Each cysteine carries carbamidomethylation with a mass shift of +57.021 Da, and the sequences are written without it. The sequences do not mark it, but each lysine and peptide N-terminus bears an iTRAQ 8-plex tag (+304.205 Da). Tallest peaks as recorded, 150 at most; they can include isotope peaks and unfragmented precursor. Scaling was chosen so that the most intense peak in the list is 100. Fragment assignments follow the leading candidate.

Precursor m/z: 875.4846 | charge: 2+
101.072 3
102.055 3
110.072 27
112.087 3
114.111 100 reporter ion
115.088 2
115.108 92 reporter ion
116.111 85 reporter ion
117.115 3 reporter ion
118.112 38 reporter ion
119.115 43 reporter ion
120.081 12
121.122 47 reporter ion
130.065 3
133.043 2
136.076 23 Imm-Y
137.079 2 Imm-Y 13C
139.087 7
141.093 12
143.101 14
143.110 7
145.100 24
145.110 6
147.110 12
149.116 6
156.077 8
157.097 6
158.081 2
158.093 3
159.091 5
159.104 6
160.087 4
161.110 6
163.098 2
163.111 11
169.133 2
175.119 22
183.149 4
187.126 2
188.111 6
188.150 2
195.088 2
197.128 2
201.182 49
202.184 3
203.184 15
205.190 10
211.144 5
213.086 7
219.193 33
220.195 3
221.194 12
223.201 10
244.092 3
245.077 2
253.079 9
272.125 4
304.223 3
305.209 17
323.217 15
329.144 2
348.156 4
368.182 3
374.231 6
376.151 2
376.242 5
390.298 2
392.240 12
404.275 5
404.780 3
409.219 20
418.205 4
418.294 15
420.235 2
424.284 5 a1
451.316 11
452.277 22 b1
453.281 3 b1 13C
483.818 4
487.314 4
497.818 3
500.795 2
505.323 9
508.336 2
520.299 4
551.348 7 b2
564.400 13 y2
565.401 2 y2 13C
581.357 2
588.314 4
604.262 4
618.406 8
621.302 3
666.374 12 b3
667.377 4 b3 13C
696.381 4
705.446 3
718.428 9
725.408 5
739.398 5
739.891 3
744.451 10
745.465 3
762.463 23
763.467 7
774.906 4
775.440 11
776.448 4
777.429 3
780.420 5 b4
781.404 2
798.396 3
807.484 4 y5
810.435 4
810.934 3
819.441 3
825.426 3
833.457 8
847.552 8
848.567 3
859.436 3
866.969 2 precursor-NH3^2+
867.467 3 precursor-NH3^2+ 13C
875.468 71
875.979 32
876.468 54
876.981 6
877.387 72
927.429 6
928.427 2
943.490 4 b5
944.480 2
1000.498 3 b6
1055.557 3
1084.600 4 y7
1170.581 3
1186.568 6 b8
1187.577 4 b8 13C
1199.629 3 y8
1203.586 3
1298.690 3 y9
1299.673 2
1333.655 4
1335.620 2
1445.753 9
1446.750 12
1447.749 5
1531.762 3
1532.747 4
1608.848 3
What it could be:
* FVDNYGADKL	leaning
Neutral mass: 1748.955 Da

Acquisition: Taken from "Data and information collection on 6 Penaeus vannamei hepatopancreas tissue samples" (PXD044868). Sample organism: Penaeus vannamei. Experimental condition: material: hepatopancreas; treatment: white spot syndrome virus infection; time: 12 h post infection. Digestion: trypsin. MS instrument: Q Exactive HF.